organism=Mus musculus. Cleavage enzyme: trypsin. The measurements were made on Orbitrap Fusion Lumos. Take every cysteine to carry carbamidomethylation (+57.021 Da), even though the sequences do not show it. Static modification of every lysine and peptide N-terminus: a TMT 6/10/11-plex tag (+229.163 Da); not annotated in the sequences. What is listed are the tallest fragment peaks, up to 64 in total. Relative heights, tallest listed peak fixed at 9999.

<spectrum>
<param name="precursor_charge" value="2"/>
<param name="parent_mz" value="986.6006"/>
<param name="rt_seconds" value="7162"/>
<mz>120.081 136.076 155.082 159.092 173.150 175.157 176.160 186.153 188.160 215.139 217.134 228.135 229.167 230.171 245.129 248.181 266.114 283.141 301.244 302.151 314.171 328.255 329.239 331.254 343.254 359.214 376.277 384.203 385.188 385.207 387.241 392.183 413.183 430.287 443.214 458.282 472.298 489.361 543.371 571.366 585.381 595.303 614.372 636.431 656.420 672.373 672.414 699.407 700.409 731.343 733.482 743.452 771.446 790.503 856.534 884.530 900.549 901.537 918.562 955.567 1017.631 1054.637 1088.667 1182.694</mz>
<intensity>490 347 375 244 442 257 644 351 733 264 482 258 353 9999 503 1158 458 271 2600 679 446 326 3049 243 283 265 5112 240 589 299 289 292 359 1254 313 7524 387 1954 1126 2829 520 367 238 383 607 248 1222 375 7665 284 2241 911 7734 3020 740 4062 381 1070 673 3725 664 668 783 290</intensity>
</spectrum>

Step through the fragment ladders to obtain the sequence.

The precursor at m/z 986.6006, charge 2+, has a neutral mass of 1971.187 Da.

y ladder as read from the C-terminus, with water plus a proton (19.018) as the base:
y1 376.277: +357.259 = K(+229.16)
y2 489.361: +113.084 = L/I
y3 636.431: +147.070 = F
y4 733.482: +97.051 = P
y5 790.503: +57.021 = G
y6 918.562: +128.059 = Q
y7 1017.631: +99.069 = V
y8 1088.667: +71.036 = A
Difference between MH+ and the last y ion: 883.53 = a gap (residues unknown)

Stepping through the b ions from the N-terminus, beginning from a proton (1.007):
b1 329.239: +328.232 = V with the terminal +229.16
b2 458.282: +129.043 = E
b3 571.366: +113.084 = L/I
b4 700.409: +129.043 = E
b5 771.446: +71.037 = A
b6 884.530: +113.084 = L/I
b7 955.567: +71.037 = A
b8 1054.637: +99.070 = V
b9 1182.694: +128.057 = Q

The peptide that matches is VEIEAIAVQGPFIK, with a calculated mass of 1971.181 Da. The masses do not tell L from I, so that choice is not read from the ladders.

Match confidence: very high
Peak annotations: 120.08 = Imm-F; 155.08 = int GP; 217.13 = int PF-CO; 228.14 = int VQ; 230.17 = cleaved tag; 245.13 = int PF; 283.14 = int QGP; 301.24 = a(1); 302.15 = int GPF; 314.17 = int IEA; 329.24 = b(1); 376.28 = y(1); 385.21 = int EAIA; 430.29 = a(2); 443.21 = int EIEA; 458.28 = b(2); 489.36 = y(2); 543.37 = a(3); 571.37 = b(3); 636.43 = y(3); 672.41 = a(4); 700.41 = b(4); 733.48 = y(4); 743.45 = a(5); 771.45 = b(5); 790.50 = y(5); 856.53 = a(6); 884.53 = b(6); 901.54 = y(6)-NH3; 918.56 = y(6); 955.57 = b(7); 1017.63 = y(7); 1054.64 = b(8); 1088.67 = y(8); 1182.69 = b(9)